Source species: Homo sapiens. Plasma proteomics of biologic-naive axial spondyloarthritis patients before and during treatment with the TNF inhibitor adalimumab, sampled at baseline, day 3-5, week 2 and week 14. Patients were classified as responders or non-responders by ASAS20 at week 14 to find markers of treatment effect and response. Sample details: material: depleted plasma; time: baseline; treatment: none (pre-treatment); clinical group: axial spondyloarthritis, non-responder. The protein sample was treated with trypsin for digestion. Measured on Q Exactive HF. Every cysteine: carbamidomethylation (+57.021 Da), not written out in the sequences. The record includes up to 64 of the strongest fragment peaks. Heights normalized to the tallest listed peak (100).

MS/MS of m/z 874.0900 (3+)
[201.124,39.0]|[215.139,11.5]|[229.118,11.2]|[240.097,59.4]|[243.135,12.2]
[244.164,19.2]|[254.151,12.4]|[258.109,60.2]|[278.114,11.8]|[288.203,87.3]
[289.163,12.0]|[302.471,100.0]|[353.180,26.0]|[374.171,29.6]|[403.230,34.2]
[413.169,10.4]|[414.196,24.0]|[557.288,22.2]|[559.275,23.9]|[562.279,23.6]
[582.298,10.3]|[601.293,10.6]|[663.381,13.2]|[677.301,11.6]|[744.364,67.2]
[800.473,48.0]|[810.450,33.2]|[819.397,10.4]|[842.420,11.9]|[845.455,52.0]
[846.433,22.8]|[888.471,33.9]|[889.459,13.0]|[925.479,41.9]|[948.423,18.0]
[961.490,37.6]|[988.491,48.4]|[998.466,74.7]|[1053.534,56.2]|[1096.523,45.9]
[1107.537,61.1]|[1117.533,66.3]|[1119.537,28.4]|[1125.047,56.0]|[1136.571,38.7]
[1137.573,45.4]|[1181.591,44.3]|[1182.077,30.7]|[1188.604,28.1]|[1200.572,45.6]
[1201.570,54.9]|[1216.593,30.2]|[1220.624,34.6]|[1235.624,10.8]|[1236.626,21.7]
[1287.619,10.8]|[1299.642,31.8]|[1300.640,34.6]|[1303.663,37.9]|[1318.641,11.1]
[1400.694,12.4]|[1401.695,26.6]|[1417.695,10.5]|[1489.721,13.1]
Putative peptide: EQLGPVTQ[+0.9840]EFWDNLEKETEGLR isolated at M+1
Estimated probability: 0.85
Modified residues: deamidation on Q8
Calculated monoisotopic mass: 2618.2500 Da
Share of listed intensity explained: 29%
Backbone bonds with an ion: 9 of 21
Protein's organism: Homo sapiens
Observed mass: 2619.248 Da (M+1 peak)
Identified fragments: b2-H2O 240.097, internal-GPV 254.151, b2 258.109, y2 288.203, b3-H2O 353.180, y8 961.490, y16++ 998.466, y18++ 1096.523, y19++ 1125.047, y20++ 1181.591, y10 1188.604, y21-H2O++ 1236.626, y11 1303.663, y12 1489.721